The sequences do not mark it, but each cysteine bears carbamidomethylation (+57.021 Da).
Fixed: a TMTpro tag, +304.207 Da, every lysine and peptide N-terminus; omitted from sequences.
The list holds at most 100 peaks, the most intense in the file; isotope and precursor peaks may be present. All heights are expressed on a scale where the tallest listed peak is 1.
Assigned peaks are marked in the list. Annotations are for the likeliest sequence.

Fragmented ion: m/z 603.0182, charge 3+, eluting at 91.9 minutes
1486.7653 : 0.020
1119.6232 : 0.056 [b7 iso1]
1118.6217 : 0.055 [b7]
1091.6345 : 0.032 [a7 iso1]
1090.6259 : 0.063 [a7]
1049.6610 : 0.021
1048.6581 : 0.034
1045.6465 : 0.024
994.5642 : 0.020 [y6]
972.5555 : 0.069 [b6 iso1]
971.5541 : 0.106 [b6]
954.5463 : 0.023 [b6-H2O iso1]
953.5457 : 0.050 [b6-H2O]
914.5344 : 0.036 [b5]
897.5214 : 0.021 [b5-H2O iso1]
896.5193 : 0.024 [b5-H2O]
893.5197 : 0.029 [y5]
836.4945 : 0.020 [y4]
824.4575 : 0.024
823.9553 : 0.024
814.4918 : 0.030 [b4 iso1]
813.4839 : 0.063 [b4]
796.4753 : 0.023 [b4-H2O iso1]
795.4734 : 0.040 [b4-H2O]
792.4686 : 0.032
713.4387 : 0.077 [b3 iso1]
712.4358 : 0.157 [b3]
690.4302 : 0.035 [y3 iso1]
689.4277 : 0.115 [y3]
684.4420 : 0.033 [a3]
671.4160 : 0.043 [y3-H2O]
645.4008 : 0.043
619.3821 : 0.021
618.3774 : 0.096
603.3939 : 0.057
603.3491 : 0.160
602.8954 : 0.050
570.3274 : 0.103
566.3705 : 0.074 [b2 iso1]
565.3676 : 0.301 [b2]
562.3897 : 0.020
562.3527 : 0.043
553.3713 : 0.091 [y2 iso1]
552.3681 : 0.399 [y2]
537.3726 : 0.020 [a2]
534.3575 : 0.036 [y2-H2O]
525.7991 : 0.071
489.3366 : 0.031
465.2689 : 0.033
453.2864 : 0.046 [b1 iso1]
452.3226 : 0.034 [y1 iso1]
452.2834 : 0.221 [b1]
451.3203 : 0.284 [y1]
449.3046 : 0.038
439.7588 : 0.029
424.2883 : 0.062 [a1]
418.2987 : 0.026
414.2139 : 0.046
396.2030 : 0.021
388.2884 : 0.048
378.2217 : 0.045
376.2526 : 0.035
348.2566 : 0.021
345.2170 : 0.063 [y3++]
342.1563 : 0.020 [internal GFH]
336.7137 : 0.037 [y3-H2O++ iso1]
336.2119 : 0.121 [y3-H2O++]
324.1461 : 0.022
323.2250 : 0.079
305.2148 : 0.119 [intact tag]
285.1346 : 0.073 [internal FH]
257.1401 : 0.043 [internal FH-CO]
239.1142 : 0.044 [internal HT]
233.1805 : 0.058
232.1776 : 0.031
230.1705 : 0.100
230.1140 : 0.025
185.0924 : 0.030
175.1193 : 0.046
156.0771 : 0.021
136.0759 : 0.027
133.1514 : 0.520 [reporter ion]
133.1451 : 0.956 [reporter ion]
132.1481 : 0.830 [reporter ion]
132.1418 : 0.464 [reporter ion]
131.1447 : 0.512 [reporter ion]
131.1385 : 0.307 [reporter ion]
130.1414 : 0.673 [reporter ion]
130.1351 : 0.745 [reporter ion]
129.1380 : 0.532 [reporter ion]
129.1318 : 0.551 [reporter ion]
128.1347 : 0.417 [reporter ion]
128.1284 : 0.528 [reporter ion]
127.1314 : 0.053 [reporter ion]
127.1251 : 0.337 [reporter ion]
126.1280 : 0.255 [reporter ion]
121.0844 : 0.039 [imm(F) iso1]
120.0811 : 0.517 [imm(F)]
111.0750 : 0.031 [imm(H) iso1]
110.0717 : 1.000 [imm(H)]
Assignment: FLFTTGFHTK
Probability: 0.99
Also possible: nothing close
Precursor mass error: +0.1 ppm | Matched intensity: 88% | Order taken from the database: none

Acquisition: The sample: organism: Homo sapiens; influenza A virus; strain: A549; material: cells; fraction: F13. The enzyme used for digestion was trypsin. Method used for fragmentation: HCD.